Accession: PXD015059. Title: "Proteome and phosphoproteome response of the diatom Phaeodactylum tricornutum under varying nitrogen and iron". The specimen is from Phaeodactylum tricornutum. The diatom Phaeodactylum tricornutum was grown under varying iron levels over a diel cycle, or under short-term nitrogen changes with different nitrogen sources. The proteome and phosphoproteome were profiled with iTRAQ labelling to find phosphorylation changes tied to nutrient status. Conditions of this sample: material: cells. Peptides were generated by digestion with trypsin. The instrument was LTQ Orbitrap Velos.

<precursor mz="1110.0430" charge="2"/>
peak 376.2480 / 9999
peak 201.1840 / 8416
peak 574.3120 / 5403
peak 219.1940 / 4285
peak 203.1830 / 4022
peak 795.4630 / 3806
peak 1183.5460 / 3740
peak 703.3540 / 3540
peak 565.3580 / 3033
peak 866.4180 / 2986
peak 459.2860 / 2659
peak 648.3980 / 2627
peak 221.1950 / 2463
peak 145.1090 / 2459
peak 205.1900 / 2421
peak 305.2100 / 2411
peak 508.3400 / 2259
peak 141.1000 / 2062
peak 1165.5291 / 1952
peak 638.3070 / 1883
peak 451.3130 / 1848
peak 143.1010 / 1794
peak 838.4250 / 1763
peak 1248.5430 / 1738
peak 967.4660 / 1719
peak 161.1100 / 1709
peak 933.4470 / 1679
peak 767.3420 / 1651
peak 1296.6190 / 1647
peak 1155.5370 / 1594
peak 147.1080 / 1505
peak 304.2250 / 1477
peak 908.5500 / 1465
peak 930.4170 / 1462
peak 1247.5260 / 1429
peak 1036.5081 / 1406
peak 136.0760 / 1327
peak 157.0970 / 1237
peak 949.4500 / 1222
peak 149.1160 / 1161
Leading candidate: [+304.2054]-AM[+15.9949]DEYTSEIFM[+15.9949]GGK[+304.2054]
Confidence: 99%
Intensity explained: 51%
Cleavages seen: 8 of 13
Protein: inositol-3-phosphate synthase (PHATRDRAFT_45120, B7FWI9)
Observed mass: 2218.071 Da
Order not fixed by the main ion series: M2-D3, T6-E8, I9-M11
Annotated peaks: 136.0760 [imm. Y], 305.2100 [cleaved tag], 376.2480 [b1], 451.3130 [y1], 459.2860 [b2-CH4SO], 508.3400 [y2], 565.3580 [y3], 574.3120 [b3-CH4SO], 638.3070 [b3], 648.3980 [y4-CH4SO], 703.3540 [b4-CH4SO], 767.3420 [b4], 795.4630 [y5-CH4SO], 866.4180 [b5-CH4SO], 908.5500 [y6-CH4SO], 930.4170 [b5], 967.4660 [b6-CH4SO], 1247.5260 [b8], 1296.6190 [b9-CH4SO]